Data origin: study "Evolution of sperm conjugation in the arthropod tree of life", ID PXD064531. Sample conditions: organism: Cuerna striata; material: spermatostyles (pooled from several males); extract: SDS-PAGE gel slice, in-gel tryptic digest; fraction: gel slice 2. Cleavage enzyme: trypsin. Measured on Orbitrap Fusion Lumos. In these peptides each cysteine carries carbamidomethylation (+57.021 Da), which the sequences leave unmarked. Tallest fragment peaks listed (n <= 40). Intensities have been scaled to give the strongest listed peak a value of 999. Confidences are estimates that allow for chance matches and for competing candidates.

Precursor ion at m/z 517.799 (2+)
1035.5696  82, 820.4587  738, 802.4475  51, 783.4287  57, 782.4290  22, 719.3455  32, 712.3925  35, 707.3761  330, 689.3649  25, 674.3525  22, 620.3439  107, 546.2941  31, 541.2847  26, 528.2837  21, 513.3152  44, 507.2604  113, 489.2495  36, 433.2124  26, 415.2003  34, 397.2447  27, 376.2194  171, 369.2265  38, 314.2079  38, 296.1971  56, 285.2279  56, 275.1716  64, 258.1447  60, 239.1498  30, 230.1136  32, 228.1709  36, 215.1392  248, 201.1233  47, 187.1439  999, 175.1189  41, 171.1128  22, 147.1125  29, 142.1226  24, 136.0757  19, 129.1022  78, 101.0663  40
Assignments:
147.1125 y(1)
275.1716 y(2)
376.2194 y(3)
507.2604 y(4)
620.3439 y(5)
707.3761 y(6)
820.4587 y(7)
215.1392 b(2)
129.1022 y(1)-H2O
258.1447 y(2)-NH3
489.2495 y(4)-H2O
689.3649 y(6)-H2O
802.4475 y(7)-H2O
397.2447 b(4)-H2O
187.1439 a(2)
201.1233 int LS
230.1136 int TQ
296.1971 int ILS-H2O
314.2079 int ILS
433.2124 int SLMT
Plausible peptides: {"TILSLMTQK": 0.99}
PTMs: none; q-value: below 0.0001; Precursor neutral mass: 1033.583 Da